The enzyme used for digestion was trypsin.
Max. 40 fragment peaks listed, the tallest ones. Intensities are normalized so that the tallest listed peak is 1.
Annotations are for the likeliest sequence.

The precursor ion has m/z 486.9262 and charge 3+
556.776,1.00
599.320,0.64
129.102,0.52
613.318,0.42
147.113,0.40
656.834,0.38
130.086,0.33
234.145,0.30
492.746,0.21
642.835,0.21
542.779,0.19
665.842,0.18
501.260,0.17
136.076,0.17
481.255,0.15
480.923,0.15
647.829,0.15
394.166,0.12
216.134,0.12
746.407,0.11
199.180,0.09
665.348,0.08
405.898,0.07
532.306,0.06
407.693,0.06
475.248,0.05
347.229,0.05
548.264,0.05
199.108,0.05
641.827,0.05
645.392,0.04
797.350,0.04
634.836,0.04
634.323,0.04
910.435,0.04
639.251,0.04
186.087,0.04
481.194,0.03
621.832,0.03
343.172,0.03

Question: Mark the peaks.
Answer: 147.113 y1; 234.145 y2; 347.229 y3; 532.306 y5; 645.392 y6; 405.898 y10^3+; 343.172 b6^2+; 407.693 b7^2+; 492.746 b9^2+; 556.776 b10^2+; 613.318 b11^2+; 656.834 b12^2+; 129.102 y1-18; 130.086 y1-17; 216.134 y2-18; 797.350 b7-17; 910.435 b8-17; 548.264 b10-17^2+; 647.829 b12-18^2+; 480.923 parent-18^3+; 481.255 parent-17^3+; 186.087 internal-GQ

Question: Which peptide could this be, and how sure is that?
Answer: {"GGERREELGQLSK": 0.99}